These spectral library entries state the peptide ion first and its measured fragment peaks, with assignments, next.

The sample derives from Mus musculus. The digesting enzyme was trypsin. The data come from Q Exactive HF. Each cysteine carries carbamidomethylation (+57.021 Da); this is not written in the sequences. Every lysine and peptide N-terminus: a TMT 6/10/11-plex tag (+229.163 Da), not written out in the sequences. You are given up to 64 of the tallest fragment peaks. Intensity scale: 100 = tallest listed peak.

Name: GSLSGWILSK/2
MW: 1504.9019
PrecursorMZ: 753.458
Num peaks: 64
120.081 15
136.076 18
158.092 6
159.092 10 imm W
169.134 26
173.150 7
175.119 20
176.160 6
185.092 10
186.088 7
186.153 9
188.160 7
197.129 49
213.087 14
230.170 100 intact tag
243.109 10
244.108 6 GW internal
248.181 9
259.197 6 a1
287.192 11 b1
298.176 5
299.171 6
314.146 7
326.171 24
331.140 8 SGW internal
343.190 6
346.229 16 a2
374.224 33 b2
376.276 63 y1
387.272 5
459.312 17 a3
463.308 33 y2
475.344 10
487.308 21 b3
503.266 19
508.764 7
546.346 8 a4
546.381 14
574.340 27 b4
576.392 31 y3
602.335 18
631.362 36 b5
661.409 6
685.372 9
685.436 8
689.476 16 y4
703.383 17
774.420 7
789.446 46 a6
813.494 9
817.440 49 b6
831.442 8
875.555 6 y5
902.529 8 a7
930.525 25 b7
932.578 8 y6
945.484 5
1017.584 15
1019.609 8 y7
1043.609 11 b8
1180.650 6
1347.781 6
1348.781 8
1350.794 11
Confidence in the match: 99%

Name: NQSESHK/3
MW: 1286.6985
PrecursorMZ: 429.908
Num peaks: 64
141.102 13
155.126 4
156.077 7
158.093 4
158.136 4
159.113 4
167.056 4
170.081 3
171.113 3
173.092 4
173.150 7
175.119 12
175.157 6
176.160 7
179.093 5
185.129 11
186.153 7
188.092 15
188.160 5
197.104 5
212.205 11
212.211 5
213.124 4
216.087 4
225.098 7
230.170 100 intact tag
247.197 4
248.181 9
254.124 5
256.166 3
257.171 26 y2(2+)
271.150 3
273.213 10
292.969 4
313.243 3
316.218 4 a1
344.213 30 b1
345.197 25
351.731 4
359.029 5
359.215 4
360.028 12
361.240 14
376.276 88 y1
386.260 5
443.751 3
444.277 9 a2
454.261 6 b2-18
472.272 31 b2
482.257 7
500.267 8
513.335 36 y2
531.309 10 a3
541.295 8 b3-18
559.305 20 b3
600.367 11 y3
629.364 6
660.352 12 a4
688.347 19 b4
700.402 12
701.404 24
703.414 17
747.384 4 a5
775.379 8 b5
Confidence in the match: 99%

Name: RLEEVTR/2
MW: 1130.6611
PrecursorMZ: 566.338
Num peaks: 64
144.077 6
156.123 7
158.093 27 y1-17
159.133 5
173.129 7 VT-28 internal
173.150 10
175.119 100 y1
175.156 7
188.160 10
201.124 6 VT internal
211.897 17
216.134 5
230.170 47 intact tag
243.134 8 LE internal
259.140 18 y2-17
276.166 9 y2
300.705 7
314.702 15
341.250 5
344.249 28
365.226 25
369.245 15
372.176 10 LEE internal
375.235 24 y3
376.276 10
379.224 29 b4(2+)
386.271 17 b1
414.761 11
428.758 7 b5(2+)
465.284 6
470.276 6 b6-18(2+)
479.263 5
482.329 13 b2-17
488.288 14
504.278 18 y4
535.812 5
536.322 24
544.324 7
545.327 16
548.820 7
549.310 7
557.824 72 prec-17(2+)
600.403 7 a3
611.371 33 b3-17
628.398 15 b3
633.321 8 y5
645.414 6
712.419 11
715.419 5
729.446 10 a4
740.414 45 b4-17
746.404 26 y6
757.441 22 b4
828.514 7 a5
839.482 13 b5-17
856.510 6 b5
914.510 5
929.562 9
939.548 5 b6-18
956.518 5
957.513 9
959.525 10
974.585 5
975.574 6
Confidence in the match: 99%

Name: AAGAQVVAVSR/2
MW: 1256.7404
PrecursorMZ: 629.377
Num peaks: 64
136.076 8
158.093 10 y1-17
169.134 16
171.113 4
173.150 6
175.119 36 y1
176.160 5
185.092 3
186.153 9
188.160 6
195.113 6
197.129 13
200.103 6 AGA internal
216.098 4
229.167 4
230.170 100 intact tag
245.125 12 y2-17
248.181 16
257.124 5 GAQ internal
262.151 4 y2
266.186 4
273.212 10 a1
288.203 8
294.181 10
301.207 16 b1
304.043 4
314.684 5
328.162 6 AGAQ internal
343.254 4
344.249 5 a2
358.228 4
364.219 12
372.244 7 b2
374.215 6
376.276 41
393.249 5
414.291 4
427.230 5
429.266 9 b3
432.257 6 y4
475.344 9
489.359 4
500.303 13 b4
516.772 7
517.330 5
541.843 3
542.344 6
576.392 8
600.366 5
672.377 4
673.408 4
690.435 16
699.434 4 a6
727.431 30 b6
789.503 12
826.499 12 b7
886.510 5 y9
897.537 7 b8
957.548 13 y10
985.625 4
1028.583 9
1085.608 6
1099.622 13
1102.630 29
Confidence in the match: 99%

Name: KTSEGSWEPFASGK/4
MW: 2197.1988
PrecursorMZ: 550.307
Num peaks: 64
120.081 47 imm F
132.081 10
136.076 10
159.092 69 imm W
169.134 9
170.060 5
173.150 6
175.119 13
188.160 6
199.108 6 EP-28 internal
217.134 53 PF-28 internal
227.102 5 EP internal
230.170 99 intact tag
245.129 21 PF internal
248.181 57
316.166 6 PFA internal
326.171 5
343.254 11
359.213 10
376.276 44 y1
386.260 6
388.257 9 b3(2+)
430.250 10
433.297 70 y2
438.782 13
452.779 28 b4(2+)
472.297 5
481.290 36 b5(2+)
510.307 7
510.808 69
515.801 23 b6-18(2+)
520.329 91 y3
524.304 7
524.806 100 b6(2+)
543.336 6
544.839 7
553.316 5
553.817 6
559.316 6
564.330 6
573.355 9 y4-18
575.314 7
587.428 9 b1
591.367 69 y4
594.844 7
601.366 10
603.346 5
603.848 62
608.836 14 b7-18(2+)
617.844 51 b7(2+)
668.369 22
673.361 5 b8-18(2+)
673.862 6 b8-18(2+) iso1
682.366 63 b8(2+)
700.437 7
715.382 24
738.435 20 y5
797.488 10
835.487 8 y6
904.551 6 b4
1020.609 10 a6
1030.592 5 b6-18
1048.606 18 b6
1206.681 5
Confidence in the match: 99%

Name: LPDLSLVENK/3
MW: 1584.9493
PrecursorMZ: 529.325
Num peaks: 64
120.081 10
136.076 3
157.126 2
173.129 3 LS-28 internal
173.150 3
175.119 8
175.156 3
185.129 2
185.165 3
186.153 2
188.160 3
201.123 7 LS internal
211.770 2
211.792 15
211.798 20
213.087 2 PD internal
220.657 2
223.155 2
229.118 3 DL internal
230.170 100 intact tag
248.181 7
287.192 2
289.207 2
304.043 3
313.243 2
315.260 20 a1
317.202 7
343.254 65 b1
345.197 2
360.217 2
364.209 3
376.276 41 y1
378.229 3
395.192 3
402.291 7
407.265 6
412.273 2
430.287 10
440.307 2 b2
451.788 3
473.292 7 y2-17
483.349 2
489.360 12
490.319 37 y2
501.287 2
501.359 3
547.344 3
555.334 73 b3
601.352 8 y3-18
602.335 7 y3-17
619.362 28 y3
626.419 6
636.429 11
640.423 2 a4
645.106 2
668.417 25 b4
718.430 12 y4
727.454 3 a5
737.440 40 b5-18
749.513 8
755.451 36 b5
822.527 2
840.539 4 a6
868.534 6 b6
Confidence in the match: 99%